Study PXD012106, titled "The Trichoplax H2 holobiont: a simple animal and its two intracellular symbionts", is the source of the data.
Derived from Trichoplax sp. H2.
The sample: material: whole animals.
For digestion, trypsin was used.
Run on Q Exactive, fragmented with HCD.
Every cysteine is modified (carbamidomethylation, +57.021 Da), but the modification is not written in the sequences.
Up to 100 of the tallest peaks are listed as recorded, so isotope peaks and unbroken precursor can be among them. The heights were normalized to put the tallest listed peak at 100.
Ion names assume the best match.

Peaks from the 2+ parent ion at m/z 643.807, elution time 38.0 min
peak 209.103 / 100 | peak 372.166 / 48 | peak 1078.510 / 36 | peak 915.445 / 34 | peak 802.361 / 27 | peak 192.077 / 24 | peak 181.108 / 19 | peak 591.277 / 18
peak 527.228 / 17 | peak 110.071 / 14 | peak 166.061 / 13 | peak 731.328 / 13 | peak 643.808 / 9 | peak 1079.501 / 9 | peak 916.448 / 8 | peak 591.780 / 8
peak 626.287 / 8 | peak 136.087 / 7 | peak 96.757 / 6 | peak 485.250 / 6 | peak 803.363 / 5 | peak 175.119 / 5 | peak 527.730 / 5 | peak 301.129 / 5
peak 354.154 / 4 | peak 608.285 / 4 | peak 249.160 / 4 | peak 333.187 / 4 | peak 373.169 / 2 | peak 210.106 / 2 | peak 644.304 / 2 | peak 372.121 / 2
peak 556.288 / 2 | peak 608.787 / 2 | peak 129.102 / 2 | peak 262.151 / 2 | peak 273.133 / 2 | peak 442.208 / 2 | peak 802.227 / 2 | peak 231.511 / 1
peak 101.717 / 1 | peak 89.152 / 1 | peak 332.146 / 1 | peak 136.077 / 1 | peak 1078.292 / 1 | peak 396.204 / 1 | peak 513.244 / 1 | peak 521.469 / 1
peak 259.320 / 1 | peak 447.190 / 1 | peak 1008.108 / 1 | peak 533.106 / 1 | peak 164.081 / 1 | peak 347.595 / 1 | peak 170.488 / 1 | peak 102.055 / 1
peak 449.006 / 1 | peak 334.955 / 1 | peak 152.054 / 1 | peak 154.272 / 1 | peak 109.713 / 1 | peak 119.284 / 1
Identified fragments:
209.103: b_2
372.166: b_3
1078.510: y_9
915.445: y_8
802.361: y_7
181.108: a_2
110.071: imm(H)
731.328: y_6
643.808: precursor++
916.448: y_8 M+1
485.250: b_4
803.363: y_7 M+1
175.119: y_1
301.129: int. HY
354.154: b_3-H2O
608.285: y_10++
333.187: y_3
373.169: b_3 M+1
210.106: b_2 M+1
556.288: b_5
608.787: y_10++ M+1
262.151: y_2
273.133: int. HY-CO
136.077: imm(Y)
Top hit: AHYIATCHASR (0.99)
Modifications: only the fixed ones
Chemical formula: C54H83N19O16S
Calculated monoisotopic mass: 1285.5986 Da
Explained intensity: 70%
Bonds covered: 8 of 10
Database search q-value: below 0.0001
Observed mass: 1285.599 Da